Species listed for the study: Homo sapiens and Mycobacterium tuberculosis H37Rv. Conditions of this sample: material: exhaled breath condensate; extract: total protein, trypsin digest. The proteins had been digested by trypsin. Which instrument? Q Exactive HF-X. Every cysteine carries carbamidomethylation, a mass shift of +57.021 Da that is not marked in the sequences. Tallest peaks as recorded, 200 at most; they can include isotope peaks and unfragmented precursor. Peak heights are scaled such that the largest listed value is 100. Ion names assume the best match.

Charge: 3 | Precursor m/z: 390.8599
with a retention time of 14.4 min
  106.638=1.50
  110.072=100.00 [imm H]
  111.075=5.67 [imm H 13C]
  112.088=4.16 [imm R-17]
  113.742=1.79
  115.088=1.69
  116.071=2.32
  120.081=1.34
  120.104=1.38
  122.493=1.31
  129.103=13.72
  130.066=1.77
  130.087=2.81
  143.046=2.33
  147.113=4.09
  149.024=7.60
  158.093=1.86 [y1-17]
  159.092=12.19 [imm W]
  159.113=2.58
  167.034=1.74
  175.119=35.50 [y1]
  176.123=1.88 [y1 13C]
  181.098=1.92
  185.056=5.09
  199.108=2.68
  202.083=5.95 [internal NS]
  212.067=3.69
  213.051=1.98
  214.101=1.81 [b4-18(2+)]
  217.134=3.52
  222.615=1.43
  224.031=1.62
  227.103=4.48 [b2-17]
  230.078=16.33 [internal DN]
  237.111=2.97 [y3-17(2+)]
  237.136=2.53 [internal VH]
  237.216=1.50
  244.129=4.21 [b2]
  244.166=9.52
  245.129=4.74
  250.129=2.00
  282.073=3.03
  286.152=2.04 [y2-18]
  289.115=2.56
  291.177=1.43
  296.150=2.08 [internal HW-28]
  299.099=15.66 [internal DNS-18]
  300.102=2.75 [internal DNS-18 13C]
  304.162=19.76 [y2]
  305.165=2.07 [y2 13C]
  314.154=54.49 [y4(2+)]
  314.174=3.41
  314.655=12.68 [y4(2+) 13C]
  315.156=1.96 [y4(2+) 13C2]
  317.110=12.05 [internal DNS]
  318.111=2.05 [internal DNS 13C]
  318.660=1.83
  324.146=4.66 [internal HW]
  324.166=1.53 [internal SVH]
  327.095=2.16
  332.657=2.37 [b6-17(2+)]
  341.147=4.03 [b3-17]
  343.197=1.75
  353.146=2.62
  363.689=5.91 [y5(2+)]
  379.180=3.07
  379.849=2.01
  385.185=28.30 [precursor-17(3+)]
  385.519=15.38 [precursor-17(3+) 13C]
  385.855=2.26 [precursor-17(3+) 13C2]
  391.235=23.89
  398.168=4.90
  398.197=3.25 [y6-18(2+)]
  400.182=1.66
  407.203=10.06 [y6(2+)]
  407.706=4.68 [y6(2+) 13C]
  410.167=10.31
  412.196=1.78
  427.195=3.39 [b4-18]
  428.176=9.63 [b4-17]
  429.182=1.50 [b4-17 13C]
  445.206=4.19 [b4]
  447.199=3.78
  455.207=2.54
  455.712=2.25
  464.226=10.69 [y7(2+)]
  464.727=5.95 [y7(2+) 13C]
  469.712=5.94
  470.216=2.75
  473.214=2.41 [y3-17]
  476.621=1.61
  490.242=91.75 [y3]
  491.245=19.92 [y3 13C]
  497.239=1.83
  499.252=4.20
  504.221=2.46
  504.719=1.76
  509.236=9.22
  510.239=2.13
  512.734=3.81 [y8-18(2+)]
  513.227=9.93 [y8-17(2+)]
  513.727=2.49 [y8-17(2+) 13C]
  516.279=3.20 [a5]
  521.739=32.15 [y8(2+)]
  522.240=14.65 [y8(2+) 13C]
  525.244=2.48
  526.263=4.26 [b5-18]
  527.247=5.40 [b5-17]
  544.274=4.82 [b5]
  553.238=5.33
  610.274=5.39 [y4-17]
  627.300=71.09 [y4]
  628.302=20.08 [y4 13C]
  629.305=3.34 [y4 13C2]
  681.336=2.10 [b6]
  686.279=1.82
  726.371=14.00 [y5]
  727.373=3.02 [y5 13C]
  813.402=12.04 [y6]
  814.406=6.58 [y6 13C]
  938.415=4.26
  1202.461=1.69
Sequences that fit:
  KDNSVHWER - very high, 99%
Monoisotopic mass: 1169.5578 Da
Precursor mass error: +0.1 ppm
Explained intensity: 79%
Bond coverage: 8 of 8
Source protein: Alpha-2-macroglobulin (A2M, P01023)
Species: Homo sapiens
Order not shown by the fragments: none